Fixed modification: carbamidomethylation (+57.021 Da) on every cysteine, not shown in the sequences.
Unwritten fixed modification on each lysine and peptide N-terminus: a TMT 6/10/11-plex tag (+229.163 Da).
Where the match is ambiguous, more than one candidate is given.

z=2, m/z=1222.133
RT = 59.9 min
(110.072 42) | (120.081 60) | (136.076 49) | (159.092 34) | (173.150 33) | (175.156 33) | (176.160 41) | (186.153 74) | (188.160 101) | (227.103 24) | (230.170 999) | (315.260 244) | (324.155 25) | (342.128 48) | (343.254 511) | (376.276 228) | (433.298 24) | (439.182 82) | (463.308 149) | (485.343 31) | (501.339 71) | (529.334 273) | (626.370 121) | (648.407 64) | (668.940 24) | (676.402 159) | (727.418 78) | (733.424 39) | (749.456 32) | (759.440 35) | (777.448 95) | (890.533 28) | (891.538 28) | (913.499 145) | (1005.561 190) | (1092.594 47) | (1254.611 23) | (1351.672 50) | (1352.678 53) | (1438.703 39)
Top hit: LWFTLDSPPEDWTYSK
Reliability: confident
Modified residues: only the fixed ones | Molecular formula: C111[13C]8H169N21[15N]2O32 | Monoisotopic mass: 2442.2513 Da | Matched intensity: 90% | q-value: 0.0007 | Species: Mus musculus | Measured neutral mass: 2442.251 Da | Order not shown by the fragments: P9-D11
What each peak is: 120.081 F immonium | 136.076 Y immonium | 159.092 W immonium | 227.103 int(PE) | 230.170 whole tag | 315.260 a1+ | 324.155 int(PPE) | 342.128 int(PED) | 343.254 b1+ | 376.276 y1+ | 439.182 int(PPED) | 463.308 y2+ | 501.339 a2+ | 529.334 b2+ | 626.370 y3+ | 648.407 a3+ | 676.402 b3+ | 727.418 y4+ | 749.456 a4+ | 759.440 b4-H2O+ | 777.448 b4+ | 890.533 b5+ | 891.538 b5+ isotope | 913.499 y5+ | 1005.561 b6+ | 1092.594 b7+ | 1254.611 y8+ | 1351.672 y9+ | 1352.678 y9+ isotope | 1438.703 y10+

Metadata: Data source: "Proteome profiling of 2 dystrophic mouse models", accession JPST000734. The origin of the sample is Mus musculus. Sample details: strain: C57BL/6 background; material: tibialis anterior muscle; health: mixed: healthy and Duchenne muscular dystrophy models; multiplexed genotypes: wild type, mdx, mdx52 (3 mice each); fraction: IEF fraction 17. Peptides were produced with trypsin as the protease. Spectra were acquired by HCD fragmentation; the instrument was Q Exactive.